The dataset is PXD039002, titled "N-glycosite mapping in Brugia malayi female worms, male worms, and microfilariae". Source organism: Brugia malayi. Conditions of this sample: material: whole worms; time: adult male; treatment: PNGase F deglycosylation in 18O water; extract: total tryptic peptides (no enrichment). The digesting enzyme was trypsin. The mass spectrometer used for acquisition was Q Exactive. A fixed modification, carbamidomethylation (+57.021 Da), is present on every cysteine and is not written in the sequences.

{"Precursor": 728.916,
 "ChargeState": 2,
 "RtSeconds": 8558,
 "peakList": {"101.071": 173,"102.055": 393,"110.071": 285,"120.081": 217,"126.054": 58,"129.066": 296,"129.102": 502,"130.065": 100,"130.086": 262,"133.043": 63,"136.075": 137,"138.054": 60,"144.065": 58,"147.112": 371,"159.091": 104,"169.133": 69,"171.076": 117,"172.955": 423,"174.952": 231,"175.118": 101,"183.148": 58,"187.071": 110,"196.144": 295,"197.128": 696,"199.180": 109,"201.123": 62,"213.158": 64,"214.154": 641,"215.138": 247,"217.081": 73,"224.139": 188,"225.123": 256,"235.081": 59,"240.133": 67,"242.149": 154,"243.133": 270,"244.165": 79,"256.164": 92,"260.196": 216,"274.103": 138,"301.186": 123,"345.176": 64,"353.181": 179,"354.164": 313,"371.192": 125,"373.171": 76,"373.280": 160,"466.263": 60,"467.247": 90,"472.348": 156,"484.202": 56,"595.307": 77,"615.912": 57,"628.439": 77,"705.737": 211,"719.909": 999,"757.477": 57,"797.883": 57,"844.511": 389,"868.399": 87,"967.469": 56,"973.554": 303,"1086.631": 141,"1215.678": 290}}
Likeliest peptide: QIELESEGVVLLK
Estimated confidence: 99%
Not ruled out: none found
Modifications: none; Monoisotopic mass: 1455.8185 Da; Explained intensity: 64%; Backbone bonds with an ion: 10 of 12
Peak annotations: {"101.071": "a(1)", "102.055": "imm. E", "129.102": "y(1)-H2O", "130.086": "y(1)-NH3", "147.112": "y(1)", "187.071": "int(EG)", "213.158": "int(VL)", "214.154": "a(2)", "215.138": "int(IE-CO)", "217.081": "int(ES)", "224.139": "b(2)-H2O", "225.123": "b(2)-NH3", "242.149": "b(2)", "243.133": "int(IE)", "256.164": "int(GVV)", "260.196": "y(2)", "274.103": "int(SEG)", "353.181": "b(3)-H2O", "354.164": "b(3)-NH3", "371.192": "b(3)", "373.171": "int(SEGV)", "373.280": "y(3)", "466.263": "b(4)-H2O", "467.247": "b(4)-NH3", "472.348": "y(4)", "595.307": "b(5)-H2O", "628.439": "y(6)", "719.909": "parent-H2O 2+", "757.477": "y(7)", "844.511": "y(8)", "868.399": "b(8)-H2O", "967.469": "b(9)-H2O", "973.554": "y(9)", "1086.631": "y(10)", "1215.678": "y(11)"}